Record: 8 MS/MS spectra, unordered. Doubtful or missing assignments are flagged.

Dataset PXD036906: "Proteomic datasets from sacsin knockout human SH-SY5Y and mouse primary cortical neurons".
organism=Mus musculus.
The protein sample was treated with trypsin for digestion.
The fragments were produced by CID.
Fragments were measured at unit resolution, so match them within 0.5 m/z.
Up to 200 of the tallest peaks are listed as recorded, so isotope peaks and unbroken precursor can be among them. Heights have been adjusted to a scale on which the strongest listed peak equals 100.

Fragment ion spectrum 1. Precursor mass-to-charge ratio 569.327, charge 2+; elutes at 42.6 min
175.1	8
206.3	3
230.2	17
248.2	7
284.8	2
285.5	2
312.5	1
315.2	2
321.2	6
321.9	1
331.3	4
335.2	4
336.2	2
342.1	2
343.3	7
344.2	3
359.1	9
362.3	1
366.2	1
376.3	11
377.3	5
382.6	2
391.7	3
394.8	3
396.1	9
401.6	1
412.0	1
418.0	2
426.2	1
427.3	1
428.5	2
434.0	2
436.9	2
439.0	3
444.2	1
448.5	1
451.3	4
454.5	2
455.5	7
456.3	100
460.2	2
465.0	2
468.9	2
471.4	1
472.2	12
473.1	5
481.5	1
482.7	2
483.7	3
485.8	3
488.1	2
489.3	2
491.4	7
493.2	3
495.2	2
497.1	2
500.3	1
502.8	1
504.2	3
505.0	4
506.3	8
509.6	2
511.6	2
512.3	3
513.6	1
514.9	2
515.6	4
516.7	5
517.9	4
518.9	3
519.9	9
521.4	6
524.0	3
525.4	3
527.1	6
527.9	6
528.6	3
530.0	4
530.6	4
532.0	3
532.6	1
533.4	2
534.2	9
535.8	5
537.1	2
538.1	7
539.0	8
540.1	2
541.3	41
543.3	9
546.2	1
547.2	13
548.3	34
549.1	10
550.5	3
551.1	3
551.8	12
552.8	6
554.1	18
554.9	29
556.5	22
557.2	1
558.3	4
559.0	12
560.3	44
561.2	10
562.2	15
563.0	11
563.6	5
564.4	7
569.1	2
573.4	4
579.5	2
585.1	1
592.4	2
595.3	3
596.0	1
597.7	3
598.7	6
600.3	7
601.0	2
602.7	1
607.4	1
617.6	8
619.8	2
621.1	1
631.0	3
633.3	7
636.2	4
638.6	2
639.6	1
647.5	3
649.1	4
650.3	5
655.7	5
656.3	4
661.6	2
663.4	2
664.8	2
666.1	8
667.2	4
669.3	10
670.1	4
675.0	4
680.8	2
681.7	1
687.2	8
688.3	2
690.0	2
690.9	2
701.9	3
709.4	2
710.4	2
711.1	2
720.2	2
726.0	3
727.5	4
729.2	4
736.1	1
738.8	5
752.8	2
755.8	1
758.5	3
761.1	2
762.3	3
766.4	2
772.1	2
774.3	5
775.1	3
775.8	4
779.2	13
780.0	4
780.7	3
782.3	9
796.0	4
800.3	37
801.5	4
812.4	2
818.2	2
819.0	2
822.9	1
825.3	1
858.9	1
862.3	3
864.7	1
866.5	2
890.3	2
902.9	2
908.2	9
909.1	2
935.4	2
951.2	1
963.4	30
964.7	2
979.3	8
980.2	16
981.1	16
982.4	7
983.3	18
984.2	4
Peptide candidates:
  (+229.16)-ELQSLYR	strong
Measured neutral mass: 1136.639 Da; Order not shown by the fragments: none
Fragment matches:
mz,ion
175.1,y1
359.1,b1
451.3,y3
472.2,b2
473.1,b2 isotope
560.3,p-H2O 2+
600.3,b3
666.1,y5
667.2,y5 isotope
669.3,b4-H2O
670.1,b4-H2O isotope
687.2,b4
688.3,b4 isotope
779.2,y6
780.0,y6 isotope
782.3,b5-H2O
800.3,b5
801.5,b5 isotope
963.4,b6

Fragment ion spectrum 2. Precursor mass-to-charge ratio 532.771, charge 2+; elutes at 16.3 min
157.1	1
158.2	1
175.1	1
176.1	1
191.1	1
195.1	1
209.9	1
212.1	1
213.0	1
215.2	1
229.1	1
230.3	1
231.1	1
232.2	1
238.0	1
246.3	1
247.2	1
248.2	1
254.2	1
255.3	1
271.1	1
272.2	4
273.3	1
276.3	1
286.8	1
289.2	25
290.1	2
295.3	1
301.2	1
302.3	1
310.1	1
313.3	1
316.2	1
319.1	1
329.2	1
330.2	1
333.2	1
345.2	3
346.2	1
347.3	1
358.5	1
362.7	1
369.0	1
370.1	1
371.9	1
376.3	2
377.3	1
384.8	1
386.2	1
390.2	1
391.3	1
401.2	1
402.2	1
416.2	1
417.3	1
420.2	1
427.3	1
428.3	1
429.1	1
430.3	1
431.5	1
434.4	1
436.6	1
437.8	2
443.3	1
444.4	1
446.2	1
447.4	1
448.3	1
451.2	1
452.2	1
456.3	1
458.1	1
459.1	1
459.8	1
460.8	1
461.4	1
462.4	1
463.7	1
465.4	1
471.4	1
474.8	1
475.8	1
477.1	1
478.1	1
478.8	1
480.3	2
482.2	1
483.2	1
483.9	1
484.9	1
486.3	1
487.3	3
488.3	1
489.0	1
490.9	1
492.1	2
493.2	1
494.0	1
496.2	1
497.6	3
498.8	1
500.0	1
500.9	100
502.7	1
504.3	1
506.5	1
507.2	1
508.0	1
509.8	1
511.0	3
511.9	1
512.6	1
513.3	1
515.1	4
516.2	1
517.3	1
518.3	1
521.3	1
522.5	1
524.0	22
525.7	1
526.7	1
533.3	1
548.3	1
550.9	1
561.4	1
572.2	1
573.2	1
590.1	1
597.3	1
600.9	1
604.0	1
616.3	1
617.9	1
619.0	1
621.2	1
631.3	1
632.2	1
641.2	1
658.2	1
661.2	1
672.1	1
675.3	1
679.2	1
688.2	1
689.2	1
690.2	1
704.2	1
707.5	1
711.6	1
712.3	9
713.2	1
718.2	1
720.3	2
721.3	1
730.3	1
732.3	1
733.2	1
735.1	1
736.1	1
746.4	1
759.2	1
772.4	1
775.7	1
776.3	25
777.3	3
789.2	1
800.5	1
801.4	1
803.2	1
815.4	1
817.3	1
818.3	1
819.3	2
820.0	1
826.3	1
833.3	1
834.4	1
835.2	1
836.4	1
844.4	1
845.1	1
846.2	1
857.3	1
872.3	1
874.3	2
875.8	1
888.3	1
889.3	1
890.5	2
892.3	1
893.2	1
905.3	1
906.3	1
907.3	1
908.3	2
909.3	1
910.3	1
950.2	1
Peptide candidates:
  (+229.16)-C(+57.02)DLTGGGR	very weak
Measured neutral mass: 1063.527 Da
Fragment matches:
mz,ion
272.2,y3-NH3
289.2,y3
487.3,b2-H2O
488.3,b2-H2O isotope
524.0,p-H2O 2+
776.3,b5
777.3,b5 isotope
890.5,b7

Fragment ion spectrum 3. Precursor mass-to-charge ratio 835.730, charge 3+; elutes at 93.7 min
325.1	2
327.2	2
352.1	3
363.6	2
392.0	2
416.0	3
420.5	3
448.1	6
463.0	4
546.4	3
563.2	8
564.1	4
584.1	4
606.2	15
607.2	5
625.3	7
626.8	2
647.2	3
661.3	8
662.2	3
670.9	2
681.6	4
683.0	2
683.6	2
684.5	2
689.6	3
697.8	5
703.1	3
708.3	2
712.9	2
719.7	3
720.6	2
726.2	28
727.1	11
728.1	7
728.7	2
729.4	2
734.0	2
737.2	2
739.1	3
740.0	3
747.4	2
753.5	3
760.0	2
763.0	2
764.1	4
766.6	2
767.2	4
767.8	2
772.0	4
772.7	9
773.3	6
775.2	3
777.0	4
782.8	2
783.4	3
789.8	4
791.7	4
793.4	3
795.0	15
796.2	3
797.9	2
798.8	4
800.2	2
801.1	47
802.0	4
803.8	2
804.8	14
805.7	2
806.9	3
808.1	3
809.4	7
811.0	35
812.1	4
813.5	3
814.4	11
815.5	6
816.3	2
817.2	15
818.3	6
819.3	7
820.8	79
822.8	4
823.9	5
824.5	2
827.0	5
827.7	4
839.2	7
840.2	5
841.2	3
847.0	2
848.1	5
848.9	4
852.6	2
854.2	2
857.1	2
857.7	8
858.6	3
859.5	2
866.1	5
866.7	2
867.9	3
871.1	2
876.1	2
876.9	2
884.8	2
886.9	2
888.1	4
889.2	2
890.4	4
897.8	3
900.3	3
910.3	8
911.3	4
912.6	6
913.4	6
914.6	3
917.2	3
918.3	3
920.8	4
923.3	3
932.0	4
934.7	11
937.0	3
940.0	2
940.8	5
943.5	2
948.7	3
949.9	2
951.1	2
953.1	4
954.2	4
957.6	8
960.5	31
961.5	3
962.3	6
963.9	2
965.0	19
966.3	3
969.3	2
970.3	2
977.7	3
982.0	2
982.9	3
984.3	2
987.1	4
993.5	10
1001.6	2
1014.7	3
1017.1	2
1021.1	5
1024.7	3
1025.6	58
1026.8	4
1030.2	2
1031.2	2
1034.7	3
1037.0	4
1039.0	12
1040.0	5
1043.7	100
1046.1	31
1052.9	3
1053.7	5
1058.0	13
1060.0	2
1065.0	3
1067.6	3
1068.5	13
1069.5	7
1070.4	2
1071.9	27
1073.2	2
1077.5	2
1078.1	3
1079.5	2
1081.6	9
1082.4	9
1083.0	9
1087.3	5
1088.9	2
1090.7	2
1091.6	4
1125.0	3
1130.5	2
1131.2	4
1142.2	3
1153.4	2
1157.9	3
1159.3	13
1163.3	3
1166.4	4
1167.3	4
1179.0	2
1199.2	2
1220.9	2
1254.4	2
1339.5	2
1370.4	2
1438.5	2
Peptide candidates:
  (+229.16)-NYVPSYDPSSPQTSQSWYLG	strong
Measured neutral mass: 2504.168 Da; Order not shown by the fragments: N1-V3, P4-D7, P8-Q15, S16-Y18, L19-G20
Fragment matches:
mz,ion
606.2,b3
625.3,y5
1068.5,b7
1159.3,b18 2+

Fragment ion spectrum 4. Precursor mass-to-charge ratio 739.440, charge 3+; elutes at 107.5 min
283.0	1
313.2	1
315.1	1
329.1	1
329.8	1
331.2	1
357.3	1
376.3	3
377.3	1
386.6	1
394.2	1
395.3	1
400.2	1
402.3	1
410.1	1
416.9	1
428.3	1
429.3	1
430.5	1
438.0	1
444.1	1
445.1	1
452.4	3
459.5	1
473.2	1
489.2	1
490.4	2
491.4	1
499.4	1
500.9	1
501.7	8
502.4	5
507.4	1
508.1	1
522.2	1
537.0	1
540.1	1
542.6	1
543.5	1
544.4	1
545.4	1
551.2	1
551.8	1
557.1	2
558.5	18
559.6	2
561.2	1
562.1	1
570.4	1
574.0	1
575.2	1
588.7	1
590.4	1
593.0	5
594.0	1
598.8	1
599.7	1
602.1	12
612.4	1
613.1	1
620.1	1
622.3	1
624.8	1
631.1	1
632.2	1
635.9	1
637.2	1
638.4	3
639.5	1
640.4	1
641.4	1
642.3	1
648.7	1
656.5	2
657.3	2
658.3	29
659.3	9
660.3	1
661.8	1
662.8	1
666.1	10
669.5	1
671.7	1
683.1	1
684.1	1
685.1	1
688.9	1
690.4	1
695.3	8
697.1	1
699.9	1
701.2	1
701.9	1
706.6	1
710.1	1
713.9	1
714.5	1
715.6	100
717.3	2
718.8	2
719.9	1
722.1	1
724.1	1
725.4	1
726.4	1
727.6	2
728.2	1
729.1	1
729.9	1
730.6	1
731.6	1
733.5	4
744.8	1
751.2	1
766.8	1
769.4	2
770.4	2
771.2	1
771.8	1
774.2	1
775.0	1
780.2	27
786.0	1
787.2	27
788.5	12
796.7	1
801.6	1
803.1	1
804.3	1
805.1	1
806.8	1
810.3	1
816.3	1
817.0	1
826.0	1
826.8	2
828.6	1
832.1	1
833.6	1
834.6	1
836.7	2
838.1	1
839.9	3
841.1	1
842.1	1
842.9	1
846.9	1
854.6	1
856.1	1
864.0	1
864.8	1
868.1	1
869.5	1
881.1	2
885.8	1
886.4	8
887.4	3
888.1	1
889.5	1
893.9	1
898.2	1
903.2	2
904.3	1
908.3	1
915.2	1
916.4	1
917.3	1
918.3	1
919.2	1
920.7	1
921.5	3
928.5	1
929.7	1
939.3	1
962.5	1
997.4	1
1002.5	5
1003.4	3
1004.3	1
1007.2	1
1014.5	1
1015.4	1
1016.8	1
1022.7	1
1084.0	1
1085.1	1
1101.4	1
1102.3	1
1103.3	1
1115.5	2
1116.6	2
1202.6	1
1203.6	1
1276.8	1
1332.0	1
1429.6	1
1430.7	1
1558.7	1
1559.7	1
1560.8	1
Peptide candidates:
  (+229.16)-TAAFVLAVLSQVEPANK(+229.16)	very strong
Measured neutral mass: 2215.298 Da; Order not shown by the fragments: T1-A7, S10-Q11, P14-A15
Fragment matches:
mz,ion
376.3,y1
377.3,y1 isotope
452.4,b7 2+
490.4,y2
491.4,y2 isotope
501.7,b8 2+
558.5,b9 2+
593.0,b10-H2O 2+
602.1,b10 2+ or b4-H2O
658.3,y4
659.3,y4 isotope
666.1,b11 2+
715.6,b12 2+
733.5,p-H2O 3+
769.4,y5-H2O
780.2,b13 2+
787.2,y5
886.4,y6
887.4,y6 isotope
1002.5,b8
1003.4,b8 isotope

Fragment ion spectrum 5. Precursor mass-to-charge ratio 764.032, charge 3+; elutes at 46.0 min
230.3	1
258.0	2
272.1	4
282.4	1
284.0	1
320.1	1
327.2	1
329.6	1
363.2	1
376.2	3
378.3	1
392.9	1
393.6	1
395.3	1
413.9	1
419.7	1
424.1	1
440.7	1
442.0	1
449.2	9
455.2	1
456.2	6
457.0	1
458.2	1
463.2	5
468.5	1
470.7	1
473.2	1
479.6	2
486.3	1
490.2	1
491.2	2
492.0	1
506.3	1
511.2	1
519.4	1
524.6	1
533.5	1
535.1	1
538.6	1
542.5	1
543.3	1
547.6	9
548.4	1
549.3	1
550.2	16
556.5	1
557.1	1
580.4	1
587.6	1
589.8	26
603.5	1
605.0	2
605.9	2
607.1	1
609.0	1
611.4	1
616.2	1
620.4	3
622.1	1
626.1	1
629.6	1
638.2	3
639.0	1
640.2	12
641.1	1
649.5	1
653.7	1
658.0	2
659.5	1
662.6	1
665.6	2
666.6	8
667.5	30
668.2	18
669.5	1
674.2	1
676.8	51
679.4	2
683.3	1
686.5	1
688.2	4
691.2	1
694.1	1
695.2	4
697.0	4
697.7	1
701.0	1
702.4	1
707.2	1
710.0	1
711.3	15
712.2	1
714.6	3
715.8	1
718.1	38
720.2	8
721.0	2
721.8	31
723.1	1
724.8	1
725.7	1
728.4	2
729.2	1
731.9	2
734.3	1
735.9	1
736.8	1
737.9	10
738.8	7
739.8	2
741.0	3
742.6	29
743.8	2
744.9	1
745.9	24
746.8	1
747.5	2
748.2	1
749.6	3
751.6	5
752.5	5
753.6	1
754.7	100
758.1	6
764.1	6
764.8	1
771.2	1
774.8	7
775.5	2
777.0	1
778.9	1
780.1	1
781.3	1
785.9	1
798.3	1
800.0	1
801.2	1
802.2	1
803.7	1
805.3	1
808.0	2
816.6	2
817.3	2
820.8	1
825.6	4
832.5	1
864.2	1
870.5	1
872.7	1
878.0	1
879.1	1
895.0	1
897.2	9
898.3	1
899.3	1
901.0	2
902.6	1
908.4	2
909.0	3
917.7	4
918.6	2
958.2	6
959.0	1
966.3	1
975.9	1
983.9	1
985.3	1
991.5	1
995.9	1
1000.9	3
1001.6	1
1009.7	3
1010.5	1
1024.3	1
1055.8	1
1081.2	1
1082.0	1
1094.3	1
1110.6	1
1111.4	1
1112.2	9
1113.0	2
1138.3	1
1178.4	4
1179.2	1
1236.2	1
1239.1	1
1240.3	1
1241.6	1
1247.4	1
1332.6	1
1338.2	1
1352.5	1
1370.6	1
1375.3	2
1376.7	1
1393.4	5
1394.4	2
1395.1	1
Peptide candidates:
  (+229.16)-GWGQQDGPGPPSPC(+57.02)PSPSPR	very strong
Measured neutral mass: 2289.074 Da; Order not shown by the fragments: G1-D6, P8-G9, P10-S12, P15-S16, P17-R20
Fragment matches:
mz,ion
449.2,y8 2+
456.2,y4
457.0,y4 isotope
589.8,y11 2+
640.2,y6
641.1,y6 isotope
666.6,y13 2+
688.2,b12-H2O 2+
695.2,y14 2+
745.9,b13 2+
825.6,b14 2+
897.2,y8
898.3,y8 isotope
917.7,b16 2+
958.2,b7
959.0,b7 isotope
1000.9,b18-H2O 2+
1112.2,b9
1113.0,b9 isotope
1178.4,y11
1179.2,y11 isotope
1393.4,b12
1394.4,b12 isotope

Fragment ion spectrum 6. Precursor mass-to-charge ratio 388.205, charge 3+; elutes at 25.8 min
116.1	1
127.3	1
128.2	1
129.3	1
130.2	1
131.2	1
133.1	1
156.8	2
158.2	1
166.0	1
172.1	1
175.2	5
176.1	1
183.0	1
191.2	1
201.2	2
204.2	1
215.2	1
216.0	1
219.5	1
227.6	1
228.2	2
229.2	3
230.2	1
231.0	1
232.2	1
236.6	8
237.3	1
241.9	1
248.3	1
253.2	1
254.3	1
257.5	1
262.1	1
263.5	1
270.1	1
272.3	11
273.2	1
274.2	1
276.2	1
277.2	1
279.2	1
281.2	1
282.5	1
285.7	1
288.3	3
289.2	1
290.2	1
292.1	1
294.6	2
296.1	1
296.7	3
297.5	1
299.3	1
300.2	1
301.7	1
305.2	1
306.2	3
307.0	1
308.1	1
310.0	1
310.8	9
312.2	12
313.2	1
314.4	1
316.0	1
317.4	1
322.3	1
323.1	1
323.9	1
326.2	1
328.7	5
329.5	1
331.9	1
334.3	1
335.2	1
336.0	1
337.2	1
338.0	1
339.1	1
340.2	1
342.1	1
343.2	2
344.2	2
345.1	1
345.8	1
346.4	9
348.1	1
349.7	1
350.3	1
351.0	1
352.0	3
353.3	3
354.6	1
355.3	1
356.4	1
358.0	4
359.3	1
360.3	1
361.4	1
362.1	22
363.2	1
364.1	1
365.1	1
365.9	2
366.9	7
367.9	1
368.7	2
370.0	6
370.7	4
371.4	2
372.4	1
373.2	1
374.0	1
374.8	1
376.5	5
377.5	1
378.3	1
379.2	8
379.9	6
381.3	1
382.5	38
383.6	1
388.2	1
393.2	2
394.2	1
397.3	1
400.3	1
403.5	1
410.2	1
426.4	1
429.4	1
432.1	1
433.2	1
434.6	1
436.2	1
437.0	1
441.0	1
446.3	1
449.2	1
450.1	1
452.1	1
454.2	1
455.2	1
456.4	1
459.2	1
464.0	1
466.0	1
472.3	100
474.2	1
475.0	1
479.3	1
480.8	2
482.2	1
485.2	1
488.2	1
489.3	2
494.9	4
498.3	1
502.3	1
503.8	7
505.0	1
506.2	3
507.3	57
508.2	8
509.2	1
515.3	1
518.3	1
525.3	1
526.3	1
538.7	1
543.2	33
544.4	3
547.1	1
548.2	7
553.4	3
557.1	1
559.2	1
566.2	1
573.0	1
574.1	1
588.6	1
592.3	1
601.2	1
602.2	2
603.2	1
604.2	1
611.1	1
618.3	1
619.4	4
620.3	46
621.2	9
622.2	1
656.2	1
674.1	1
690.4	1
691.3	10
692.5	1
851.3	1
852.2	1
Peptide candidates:
  (+229.16)-YNLAC(+57.02)HR	very strong
Measured neutral mass: 1161.593 Da; Order not shown by the fragments: none
Fragment matches:
mz,ion
175.2,y1
236.6,y3 2+
272.3,y4 2+
310.8,b3 2+
312.2,y2
328.7,y5 2+
346.4,b4 2+
382.5,p-H2O 3+
393.2,b1
394.2,b1 isotope
472.3,y3
494.9,b6 2+
507.3,b2
508.2,b2 isotope
543.2,y4
544.4,y4 isotope
602.2,b3-H2O
603.2,b3-H2O isotope
620.3,b3
621.2,b3 isotope
691.3,b4
692.5,b4 isotope

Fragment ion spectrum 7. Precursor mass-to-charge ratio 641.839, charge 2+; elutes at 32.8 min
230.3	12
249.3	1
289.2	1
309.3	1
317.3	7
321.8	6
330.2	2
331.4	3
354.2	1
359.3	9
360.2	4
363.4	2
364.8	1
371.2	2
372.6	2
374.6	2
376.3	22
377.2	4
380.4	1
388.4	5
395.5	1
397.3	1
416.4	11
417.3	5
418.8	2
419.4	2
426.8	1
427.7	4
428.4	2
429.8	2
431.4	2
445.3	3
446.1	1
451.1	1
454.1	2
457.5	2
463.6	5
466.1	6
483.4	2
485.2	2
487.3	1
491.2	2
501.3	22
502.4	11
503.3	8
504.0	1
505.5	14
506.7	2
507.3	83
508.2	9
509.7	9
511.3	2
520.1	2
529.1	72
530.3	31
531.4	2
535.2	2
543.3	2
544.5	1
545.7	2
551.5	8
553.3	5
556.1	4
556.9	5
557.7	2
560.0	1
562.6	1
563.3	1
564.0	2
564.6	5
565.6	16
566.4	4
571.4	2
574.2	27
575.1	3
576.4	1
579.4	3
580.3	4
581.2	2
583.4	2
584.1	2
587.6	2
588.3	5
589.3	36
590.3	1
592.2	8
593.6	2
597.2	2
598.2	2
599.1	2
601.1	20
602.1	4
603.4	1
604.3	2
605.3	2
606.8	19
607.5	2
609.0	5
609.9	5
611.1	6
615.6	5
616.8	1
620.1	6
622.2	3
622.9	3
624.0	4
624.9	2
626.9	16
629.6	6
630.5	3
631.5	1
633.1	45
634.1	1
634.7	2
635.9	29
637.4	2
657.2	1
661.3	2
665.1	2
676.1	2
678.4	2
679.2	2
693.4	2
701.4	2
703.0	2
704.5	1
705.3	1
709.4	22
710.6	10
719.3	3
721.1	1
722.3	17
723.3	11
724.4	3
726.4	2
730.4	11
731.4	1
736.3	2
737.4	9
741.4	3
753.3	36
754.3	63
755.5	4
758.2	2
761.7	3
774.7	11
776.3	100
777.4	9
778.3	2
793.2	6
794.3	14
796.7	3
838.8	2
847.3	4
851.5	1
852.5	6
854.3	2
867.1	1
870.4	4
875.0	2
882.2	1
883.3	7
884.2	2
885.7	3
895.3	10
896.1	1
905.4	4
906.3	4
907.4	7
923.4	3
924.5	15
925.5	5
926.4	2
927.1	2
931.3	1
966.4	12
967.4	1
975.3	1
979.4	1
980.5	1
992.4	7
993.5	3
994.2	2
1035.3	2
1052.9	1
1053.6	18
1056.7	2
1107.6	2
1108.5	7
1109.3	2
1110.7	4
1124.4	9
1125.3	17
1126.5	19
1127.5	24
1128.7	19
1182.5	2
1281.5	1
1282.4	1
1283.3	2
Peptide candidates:
  (+229.16)-SAGESDMK(+229.16)	very strong
Measured neutral mass: 1281.663 Da; Order not shown by the fragments: none
Fragment matches:
mz,ion
317.3,b1
359.3,y1-NH3
376.3,y1
377.2,y1 isotope
445.3,b3
507.3,y2
508.2,y2 isotope
574.2,b4
575.1,b4 isotope
633.1,p-H2O 2+
661.3,b5
709.4,y4
710.6,y4 isotope
776.3,b6
777.4,b6 isotope
895.3,y6
896.1,y6 isotope
907.4,b7
966.4,y7
967.4,y7 isotope

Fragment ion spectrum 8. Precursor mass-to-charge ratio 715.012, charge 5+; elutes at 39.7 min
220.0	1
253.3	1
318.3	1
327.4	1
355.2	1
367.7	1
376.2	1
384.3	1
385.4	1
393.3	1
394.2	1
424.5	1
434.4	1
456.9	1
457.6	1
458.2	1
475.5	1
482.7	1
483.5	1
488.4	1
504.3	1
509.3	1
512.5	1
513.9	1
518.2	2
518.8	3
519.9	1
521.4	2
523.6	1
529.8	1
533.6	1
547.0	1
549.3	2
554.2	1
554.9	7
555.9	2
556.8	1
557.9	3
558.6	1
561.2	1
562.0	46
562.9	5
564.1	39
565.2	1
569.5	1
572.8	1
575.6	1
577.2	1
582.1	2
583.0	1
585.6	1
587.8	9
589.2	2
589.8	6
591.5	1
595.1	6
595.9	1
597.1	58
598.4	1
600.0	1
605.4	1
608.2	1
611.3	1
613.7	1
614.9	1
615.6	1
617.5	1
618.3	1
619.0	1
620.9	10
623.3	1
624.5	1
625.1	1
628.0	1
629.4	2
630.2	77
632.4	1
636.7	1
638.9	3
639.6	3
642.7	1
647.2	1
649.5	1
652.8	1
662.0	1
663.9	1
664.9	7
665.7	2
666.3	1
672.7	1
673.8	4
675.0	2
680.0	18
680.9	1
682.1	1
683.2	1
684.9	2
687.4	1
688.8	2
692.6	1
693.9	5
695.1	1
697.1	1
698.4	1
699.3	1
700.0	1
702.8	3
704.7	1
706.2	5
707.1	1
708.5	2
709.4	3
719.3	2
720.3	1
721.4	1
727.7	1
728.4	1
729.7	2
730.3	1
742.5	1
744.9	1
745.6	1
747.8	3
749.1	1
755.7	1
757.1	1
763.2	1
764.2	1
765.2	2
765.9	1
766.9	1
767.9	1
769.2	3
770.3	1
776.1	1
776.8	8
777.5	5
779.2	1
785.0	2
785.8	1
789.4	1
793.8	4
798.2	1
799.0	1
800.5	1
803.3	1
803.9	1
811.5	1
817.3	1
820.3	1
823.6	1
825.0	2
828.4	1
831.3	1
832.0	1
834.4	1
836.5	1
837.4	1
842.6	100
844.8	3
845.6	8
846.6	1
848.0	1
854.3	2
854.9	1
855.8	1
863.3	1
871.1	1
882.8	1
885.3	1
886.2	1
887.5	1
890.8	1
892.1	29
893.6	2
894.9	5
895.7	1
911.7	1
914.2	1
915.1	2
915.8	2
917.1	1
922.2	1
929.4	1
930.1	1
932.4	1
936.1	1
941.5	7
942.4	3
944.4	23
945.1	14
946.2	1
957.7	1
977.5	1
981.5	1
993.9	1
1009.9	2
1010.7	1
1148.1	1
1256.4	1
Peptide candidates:
  (+229.16)-RATVQGAQHVFQHVVPQEGK(+229.16)PVTNQK(+229.16)	very strong
Measured neutral mass: 3570.024 Da; Order not shown by the fragments: R1-G6, A7-Q8, V10-Q12, P16-K26
Fragment matches:
mz,ion
521.4,b8 2+
564.1,b13 3+
589.8,b9 2+
597.1,b14 3+
630.2,b15 3+
673.8,y14 3+
842.6,b6
845.6,b13 2+
892.1,y12 2+
894.9,b14 2+
941.5,y13 2+
944.4,b15 2+